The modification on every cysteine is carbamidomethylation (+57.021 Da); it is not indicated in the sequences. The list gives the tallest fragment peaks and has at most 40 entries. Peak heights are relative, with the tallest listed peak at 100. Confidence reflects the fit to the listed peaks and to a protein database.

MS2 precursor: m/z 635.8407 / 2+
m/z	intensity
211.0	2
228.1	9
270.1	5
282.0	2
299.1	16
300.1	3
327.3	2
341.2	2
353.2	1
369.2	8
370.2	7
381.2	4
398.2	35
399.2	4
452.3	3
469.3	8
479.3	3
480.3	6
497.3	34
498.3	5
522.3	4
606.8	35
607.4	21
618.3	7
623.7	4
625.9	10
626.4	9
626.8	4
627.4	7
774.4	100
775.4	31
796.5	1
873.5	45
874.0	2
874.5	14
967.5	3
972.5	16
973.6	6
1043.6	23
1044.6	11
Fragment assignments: 774.4 y7, 873.5 y8, 972.5 y9, 1043.6 y10, 522.3 y10 2+, 228.1 b2, 299.1 b3, 398.2 b4, 497.3 b5, 211.0 b2-NH3, 381.2 b4-NH3, 479.3 b5-H2O, 480.3 b5-NH3, 469.3 a5, 399.2 b4 isotope, 498.3 b5 isotope, 775.4 y7 isotope, 973.6 y9 isotope, 1044.6 y10 isotope
Sequence: VQAVVPDNTTAR
ID confidence: 90%
Calculated mass: 1269.6677 Da
Intensity explained: 71%
Protein: Uncharacterized protein (BAE27_05780, A0A1E7YNI3)
Location: 27-38
Protein's organism: Acidithiobacillus caldus

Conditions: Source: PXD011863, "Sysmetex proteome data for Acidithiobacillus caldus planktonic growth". Sample origin: Acidithiobacillus caldus. Recorded for this sample: material: planktonic cells. Protein digestion was performed with trypsin. Mass spectrometer: LTQ Orbitrap Elite. Fragment m/z values are accurate only to about 0.5.